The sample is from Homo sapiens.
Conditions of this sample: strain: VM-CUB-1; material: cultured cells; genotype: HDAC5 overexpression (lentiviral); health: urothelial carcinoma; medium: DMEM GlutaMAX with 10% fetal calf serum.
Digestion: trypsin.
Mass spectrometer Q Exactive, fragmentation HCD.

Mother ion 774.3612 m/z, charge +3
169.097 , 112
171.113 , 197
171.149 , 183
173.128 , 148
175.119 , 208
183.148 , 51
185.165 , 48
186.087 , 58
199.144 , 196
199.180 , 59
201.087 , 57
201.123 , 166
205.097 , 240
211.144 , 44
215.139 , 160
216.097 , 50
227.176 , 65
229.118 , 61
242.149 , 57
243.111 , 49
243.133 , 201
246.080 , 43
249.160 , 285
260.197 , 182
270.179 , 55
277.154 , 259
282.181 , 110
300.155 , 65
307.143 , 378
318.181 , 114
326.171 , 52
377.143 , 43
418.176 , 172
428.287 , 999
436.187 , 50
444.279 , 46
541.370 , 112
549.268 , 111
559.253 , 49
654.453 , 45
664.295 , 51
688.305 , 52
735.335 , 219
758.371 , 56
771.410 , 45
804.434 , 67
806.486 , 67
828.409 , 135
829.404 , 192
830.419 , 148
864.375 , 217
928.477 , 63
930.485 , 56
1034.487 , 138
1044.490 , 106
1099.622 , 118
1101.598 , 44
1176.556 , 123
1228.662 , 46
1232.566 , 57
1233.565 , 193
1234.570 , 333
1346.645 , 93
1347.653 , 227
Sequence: LYVTYFGGDEAAGLEADLEC[Carbamidomethyl]K
Probability: 90%
Modified residues: carbamidomethylation on C20 | Precursor mass error: +2.1 ppm | Matched intensity: 26% | Cleavages seen: 9 of 20 | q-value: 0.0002 | Protein's organism: Homo sapiens | Residues the ladder does not order: L1-Y2, V3-E10, G13-L14, C20-K21
Fragment annotation: 242.149 is int(AGL) | 249.160 is a2 | 277.154 is b2 | 300.155 is int(GLE) | 307.143 is y2 | 377.143 is int(FGGD) | 418.176 is y3-H2O | 436.187 is y3 | 549.268 is y4 | 664.295 is y5 | 735.335 is y6 | 864.375 is y7 | 1034.487 is y9 | 1176.556 is y11